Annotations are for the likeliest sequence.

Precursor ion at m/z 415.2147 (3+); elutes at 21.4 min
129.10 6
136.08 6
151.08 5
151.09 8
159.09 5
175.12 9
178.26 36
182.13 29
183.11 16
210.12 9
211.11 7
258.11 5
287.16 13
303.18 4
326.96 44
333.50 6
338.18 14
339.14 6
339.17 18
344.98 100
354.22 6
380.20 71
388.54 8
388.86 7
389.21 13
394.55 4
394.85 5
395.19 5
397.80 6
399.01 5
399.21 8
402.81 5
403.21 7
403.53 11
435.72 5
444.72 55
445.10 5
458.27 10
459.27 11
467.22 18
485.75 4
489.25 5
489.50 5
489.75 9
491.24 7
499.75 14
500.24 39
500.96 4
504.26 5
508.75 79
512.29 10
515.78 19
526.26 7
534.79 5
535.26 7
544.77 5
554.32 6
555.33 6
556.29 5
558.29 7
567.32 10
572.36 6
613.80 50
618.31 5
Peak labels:
  175.12 y1 +R
  303.18 y2 +Q
  459.27 y3 +R
  287.16 y4++ +N
  380.20 y5++ +W
  444.72 y6++ +E
  508.75 y7++ +Q
  558.29 y8++ +V
  535.26 b8++
  556.29 y4-NH3
  435.72 y6-H2O++
  499.75 y7-H2O++
  500.24 y7-NH3++
  210.12 b2-H2O
  211.11 b2-NH3
  338.18 b3-H2O
  339.17 b3-NH3
  467.22 b4-H2O
  526.26 b8-H2O++
  258.11 int. QE
  399.21 int. NRQ
  159.09 immonium W
Proposed sequence: QVQEWNRQR (99%)
PTMs: none | Formula: C52H82N20O16 | Mass error: +0.4 ppm | Share of listed intensity explained: 44% | Cleavages seen: 8 of 8 | From protein: Transcription elongation factor SPT6 (SUPT6H, Q7KZ85) | Protein positions: 701-709 | Organism: Homo sapiens | Neutral mass: 1242.622 Da | Order not shown by the fragments: none

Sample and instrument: The sample analysed here came from Homo sapiens. The sample: material: brain tumor tissue; clinical group: medulloblastoma; extract: HLA class I immunoprecipitation (W6/32). These are peptides measured without any protease digest. Instrument: Orbitrap Fusion Lumos, CID.